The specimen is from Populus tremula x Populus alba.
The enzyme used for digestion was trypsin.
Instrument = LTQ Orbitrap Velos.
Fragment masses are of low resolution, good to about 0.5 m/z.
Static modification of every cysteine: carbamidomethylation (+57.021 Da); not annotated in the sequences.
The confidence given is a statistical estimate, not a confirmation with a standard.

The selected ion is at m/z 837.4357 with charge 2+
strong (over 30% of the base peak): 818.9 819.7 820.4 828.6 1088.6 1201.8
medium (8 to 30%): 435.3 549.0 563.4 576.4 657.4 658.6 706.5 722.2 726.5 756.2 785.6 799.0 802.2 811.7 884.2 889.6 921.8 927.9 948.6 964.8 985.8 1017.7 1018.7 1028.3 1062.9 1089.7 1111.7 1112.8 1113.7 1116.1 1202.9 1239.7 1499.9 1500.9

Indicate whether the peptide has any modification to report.
No, none.

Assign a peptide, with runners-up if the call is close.
GSSQIIAQYYQFIR, 0.99

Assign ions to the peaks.
| m/z | ion |
|---|---|
| 435.3 | y3 |
| 563.4 | y4 |
| 657.4 | b7 |
| 722.2 | y11++ |
| 726.5 | y5 |
| 785.6 | b8 |
| 828.6 | precursor-H2O++ |
| 889.6 | y6 |
| 948.6 | b9 |
| 1017.7 | y7 |
| 1018.7 | y7 13C |
| 1088.6 | y8 |
| 1089.7 | y8 13C |
| 1111.7 | b10 |
| 1112.8 | b10 13C |
| 1201.8 | y9 |
| 1202.9 | y9 13C |
| 1239.7 | b11 |
| 1499.9 | b13 |
| 1500.9 | b13 13C |